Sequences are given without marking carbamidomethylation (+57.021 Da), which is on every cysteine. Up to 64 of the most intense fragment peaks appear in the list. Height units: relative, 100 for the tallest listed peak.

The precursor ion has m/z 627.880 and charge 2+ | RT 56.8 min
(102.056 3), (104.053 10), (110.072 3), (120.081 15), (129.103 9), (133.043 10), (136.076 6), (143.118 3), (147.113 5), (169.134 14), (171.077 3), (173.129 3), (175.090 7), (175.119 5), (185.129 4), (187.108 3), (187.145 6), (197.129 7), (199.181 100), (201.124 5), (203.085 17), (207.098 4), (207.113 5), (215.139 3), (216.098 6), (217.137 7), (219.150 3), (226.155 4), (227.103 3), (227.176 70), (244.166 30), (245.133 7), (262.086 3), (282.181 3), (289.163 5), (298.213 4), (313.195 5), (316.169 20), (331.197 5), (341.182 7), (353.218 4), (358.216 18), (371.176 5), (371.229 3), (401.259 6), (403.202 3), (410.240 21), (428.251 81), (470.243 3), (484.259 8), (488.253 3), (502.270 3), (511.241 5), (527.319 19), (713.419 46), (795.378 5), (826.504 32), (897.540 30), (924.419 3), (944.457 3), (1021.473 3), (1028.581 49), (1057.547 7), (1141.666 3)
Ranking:
1. IIMAISVVPSPK [secure, 99%]
PTMs: none
Formula: C58H103N13O15S
Monoisotopic mass: 1253.7417 Da
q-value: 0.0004
Source protein: Tubulin beta chain (LOC116296683, A0A6P8HZ83)
Order taken from the database: S6-V7
Annotated peaks: M immonium at 104.053; y1-H2O at 129.103; y1 at 147.113; int. VP-CO at 169.134; int. IS-CO at 173.129; int. MA-CO at 175.090; int. AI at 185.129; int. SV at 187.108; int. VP at 197.129; a2 at 199.181; int. IS at 201.124; int. MA at 203.085; int. IM-CO at 217.137; y2-H2O at 226.155; b2 at 227.176; y2 at 244.166; int. IM at 245.133; int. IMA at 316.169; y3 at 331.197; b3 at 358.216; int. AISV at 371.229; int. MAIS at 403.202; y4-H2O at 410.240; y4 at 428.251; y5 at 527.319; y7 at 713.419; y8 at 826.504; y9 at 897.540; y10 at 1028.581; y11 at 1141.666

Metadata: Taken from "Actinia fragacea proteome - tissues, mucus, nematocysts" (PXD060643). Species of origin: Actinia fragacea. Experimental condition: extract: SDT buffer protein extract, trypsin digest. The protein sample was treated with trypsin for digestion. The instrument in this experiment was Q Exactive HF; ions were fragmented by HCD.